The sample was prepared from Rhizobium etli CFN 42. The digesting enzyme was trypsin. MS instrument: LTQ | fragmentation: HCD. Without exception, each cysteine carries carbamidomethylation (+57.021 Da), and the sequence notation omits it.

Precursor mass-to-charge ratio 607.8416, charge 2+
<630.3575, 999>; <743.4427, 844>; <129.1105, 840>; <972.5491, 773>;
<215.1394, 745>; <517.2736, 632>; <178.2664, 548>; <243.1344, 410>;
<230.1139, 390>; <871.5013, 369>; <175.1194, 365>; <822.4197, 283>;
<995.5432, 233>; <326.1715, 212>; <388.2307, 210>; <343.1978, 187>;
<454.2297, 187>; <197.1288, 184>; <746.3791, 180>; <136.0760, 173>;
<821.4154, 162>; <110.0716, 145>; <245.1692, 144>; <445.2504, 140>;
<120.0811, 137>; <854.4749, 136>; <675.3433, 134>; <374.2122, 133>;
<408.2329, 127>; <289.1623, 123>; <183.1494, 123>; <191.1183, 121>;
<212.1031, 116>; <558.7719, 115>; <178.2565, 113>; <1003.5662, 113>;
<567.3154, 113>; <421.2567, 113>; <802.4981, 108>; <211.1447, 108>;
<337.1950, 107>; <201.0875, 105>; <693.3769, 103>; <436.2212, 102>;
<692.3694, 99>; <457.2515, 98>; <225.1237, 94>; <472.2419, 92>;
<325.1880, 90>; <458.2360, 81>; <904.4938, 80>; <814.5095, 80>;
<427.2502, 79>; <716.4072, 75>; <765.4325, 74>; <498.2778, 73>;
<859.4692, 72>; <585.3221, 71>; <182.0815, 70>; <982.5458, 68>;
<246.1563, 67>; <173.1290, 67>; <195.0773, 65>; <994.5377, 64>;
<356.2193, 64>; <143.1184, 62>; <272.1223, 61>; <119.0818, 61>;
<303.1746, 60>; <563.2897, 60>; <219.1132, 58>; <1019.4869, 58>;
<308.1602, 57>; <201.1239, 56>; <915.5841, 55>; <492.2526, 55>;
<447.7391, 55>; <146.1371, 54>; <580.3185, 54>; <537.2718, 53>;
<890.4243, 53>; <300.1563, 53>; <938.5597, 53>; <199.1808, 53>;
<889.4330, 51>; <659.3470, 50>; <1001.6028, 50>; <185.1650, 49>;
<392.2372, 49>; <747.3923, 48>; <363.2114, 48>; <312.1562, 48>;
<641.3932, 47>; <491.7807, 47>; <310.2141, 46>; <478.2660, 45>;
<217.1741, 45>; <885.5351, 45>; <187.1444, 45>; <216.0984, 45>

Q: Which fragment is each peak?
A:
m/z 175.1194: y1 +R
m/z 289.1623: y2 +N
m/z 388.2307: y3 +V
m/z 517.2736: y4 +E
m/z 630.3575: y5 +I
m/z 743.4427: y6 +L
m/z 871.5013: y7 +Q
m/z 972.5491: y8 +T
m/z 243.1344: b2 +EI
m/z 472.2419: b4 +TQ
m/z 585.3221: b5 +L
m/z 854.4749: y7-NH3
m/z 427.2502: y7-H2O++
m/z 478.2660: y8-NH3++
m/z 225.1237: b2-H2O
m/z 326.1715: b3-H2O
m/z 454.2297: b4-H2O
m/z 567.3154: b5-H2O
m/z 215.1394: a2
m/z 212.1031: int TQ-H2O
m/z 230.1139: int TQ
m/z 325.1880: int ITQ-H2O
m/z 343.1978: int ITQ
m/z 356.2193: int LIE

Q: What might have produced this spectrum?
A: EITQLIEVNR
Est. probability: 0.99

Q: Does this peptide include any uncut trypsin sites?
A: No missed cleavages.

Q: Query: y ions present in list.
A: y1, y2, y3, y4, y5, y6, y7 and y8.